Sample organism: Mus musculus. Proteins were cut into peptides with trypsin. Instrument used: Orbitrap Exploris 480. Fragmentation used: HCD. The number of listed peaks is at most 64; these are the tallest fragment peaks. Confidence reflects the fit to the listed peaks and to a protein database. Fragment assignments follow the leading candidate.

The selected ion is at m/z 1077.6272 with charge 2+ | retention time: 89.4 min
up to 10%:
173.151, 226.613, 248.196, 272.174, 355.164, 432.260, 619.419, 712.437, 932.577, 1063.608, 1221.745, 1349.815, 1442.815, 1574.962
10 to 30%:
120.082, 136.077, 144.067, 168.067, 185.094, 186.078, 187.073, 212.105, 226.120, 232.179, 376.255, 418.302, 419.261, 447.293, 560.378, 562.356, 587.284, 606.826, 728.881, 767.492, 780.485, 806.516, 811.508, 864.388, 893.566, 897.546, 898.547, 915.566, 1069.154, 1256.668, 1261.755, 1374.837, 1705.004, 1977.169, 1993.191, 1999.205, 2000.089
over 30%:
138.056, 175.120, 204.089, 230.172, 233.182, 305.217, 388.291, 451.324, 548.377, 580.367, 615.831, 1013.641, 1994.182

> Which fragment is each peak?
451.32 y1+; 712.44 y3+; 811.51 y4+; 376.26 b1+; 447.29 b2+; 560.38 b3+; 915.57 b6+; 1442.82 b10+; 898.55 b6-NH3+; 120.08 F immonium; 136.08 Y immonium; 305.22 cleaved tag

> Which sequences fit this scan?
[TMTpro]-AALLNQHYQVNFK[TMTpro]
Confidence: 0.99

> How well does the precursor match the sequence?
Using the theoretical m/z of 1077.6194, one obtains an error of +7.2 ppm.

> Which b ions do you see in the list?
b1, b2, b3, b6 and b10.